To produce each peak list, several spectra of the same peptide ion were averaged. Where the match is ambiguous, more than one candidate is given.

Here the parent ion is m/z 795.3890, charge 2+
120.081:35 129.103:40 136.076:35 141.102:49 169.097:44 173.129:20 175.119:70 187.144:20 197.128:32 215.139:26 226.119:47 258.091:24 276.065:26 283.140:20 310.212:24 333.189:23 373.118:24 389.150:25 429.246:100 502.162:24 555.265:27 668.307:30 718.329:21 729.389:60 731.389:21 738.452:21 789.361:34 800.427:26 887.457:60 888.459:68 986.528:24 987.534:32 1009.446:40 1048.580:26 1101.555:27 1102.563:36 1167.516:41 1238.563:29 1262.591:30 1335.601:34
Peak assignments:
mz,ion
136.08,imm Y
175.12,y_1+
226.12,internal PAG
555.27,y_4+
668.31,y_12++
718.33,y_5+
789.36,y_6+
1009.45,y_8+
1167.52,y_10+
1238.56,y_11+
1335.60,y_12+
Leading candidate: (+27.99)-LIPAGTGYAYHQDR
Confidence: secure
Also possible: none in contention
Modifications: formylation on the N-terminus; Elemental formula: C71H104N20O22; Explained intensity: 29%; Bond coverage: 8 of 13; From protein: DNA-directed RNA polymerase subunit beta' (rpoC, P0A8T7); Location: 1356-1369; Residues the ladder does not order: L1-I2, G5-T6, G7-Y8, H11-D13

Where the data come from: The sample originates from Escherichia coli. The experiment used HCD for fragmentation.